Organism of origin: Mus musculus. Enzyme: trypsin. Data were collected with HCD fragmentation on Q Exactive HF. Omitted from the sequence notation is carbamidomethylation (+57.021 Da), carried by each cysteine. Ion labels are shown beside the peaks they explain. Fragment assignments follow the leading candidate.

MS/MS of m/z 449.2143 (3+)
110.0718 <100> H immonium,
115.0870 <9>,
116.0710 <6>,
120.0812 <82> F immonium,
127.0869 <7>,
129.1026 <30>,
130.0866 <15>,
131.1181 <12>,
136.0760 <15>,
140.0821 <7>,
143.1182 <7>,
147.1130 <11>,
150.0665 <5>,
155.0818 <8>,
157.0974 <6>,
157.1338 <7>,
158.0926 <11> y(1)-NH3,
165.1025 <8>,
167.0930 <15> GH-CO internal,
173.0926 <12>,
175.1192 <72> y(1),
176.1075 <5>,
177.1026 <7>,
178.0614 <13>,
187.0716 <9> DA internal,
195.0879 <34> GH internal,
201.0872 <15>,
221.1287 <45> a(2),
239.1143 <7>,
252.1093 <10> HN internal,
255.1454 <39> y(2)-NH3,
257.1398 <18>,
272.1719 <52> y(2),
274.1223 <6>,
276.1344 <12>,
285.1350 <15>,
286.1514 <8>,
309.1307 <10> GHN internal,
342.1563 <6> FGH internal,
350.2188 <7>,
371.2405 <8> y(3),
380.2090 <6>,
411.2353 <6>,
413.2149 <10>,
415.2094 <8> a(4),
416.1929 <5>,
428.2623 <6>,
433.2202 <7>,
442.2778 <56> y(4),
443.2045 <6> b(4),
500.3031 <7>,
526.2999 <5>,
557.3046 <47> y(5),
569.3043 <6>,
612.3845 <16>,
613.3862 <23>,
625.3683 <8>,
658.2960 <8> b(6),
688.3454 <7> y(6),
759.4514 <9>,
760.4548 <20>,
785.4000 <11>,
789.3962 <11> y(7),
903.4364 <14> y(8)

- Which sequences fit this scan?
  - TFGHNTMDAVPR 90%